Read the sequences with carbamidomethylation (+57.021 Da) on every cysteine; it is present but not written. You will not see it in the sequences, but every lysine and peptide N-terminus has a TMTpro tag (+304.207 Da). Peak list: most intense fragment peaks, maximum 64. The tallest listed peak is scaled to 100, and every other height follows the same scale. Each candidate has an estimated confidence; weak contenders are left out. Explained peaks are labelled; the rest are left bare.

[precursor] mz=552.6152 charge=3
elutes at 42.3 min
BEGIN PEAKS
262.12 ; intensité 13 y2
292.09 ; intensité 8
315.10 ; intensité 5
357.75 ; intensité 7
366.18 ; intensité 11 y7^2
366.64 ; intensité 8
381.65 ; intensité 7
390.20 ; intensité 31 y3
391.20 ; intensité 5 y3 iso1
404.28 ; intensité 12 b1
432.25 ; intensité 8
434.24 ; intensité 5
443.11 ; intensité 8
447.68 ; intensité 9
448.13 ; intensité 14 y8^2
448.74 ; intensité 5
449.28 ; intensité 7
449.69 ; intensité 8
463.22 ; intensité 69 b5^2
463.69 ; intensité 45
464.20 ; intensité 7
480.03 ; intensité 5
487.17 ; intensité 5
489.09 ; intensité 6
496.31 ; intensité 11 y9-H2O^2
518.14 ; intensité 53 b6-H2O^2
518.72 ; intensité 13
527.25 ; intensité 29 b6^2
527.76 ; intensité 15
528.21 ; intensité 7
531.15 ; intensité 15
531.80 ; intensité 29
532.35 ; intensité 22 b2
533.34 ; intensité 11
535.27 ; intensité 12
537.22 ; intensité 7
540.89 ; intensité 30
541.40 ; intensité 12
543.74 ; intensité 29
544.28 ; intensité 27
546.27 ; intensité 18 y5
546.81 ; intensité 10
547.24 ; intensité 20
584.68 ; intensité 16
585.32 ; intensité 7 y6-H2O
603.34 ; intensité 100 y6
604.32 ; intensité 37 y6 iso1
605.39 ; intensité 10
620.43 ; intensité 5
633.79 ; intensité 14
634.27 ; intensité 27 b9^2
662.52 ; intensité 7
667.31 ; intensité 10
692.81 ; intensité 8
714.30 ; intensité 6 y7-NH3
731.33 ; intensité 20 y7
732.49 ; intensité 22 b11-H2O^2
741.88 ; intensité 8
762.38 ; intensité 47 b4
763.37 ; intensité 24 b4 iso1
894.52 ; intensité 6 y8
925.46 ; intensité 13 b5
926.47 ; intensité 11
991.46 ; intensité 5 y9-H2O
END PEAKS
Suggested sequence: VQDDYQGGVQSR
Confidence in the match: confident
Mods: only the fixed ones
Chemical formula: C63[13C]7H111N19[15N]2O25
Theoretical neutral mass: 1654.8236 Da
Intensity explained: 56%
Backbone bonds with an ion: 8 of 11
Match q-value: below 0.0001
From protein: TsaA-like domain-containing protein (KY5_7260, A0A291QL36)
Protein positions: 19-30
Precursor neutral mass: 1654.824 Da
Residues whose order the peaks leave open: G8-V9, S11-R12

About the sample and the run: Sample: Streptomyces formicae. The sample: material: whole-cell biomass; medium: SFM agar; time: 5 days growth. Digest: trypsin. The instrument was Orbitrap Eclipse, and the fragmentation method was CID. MS2 resolution: low (0.5 m/z tolerance).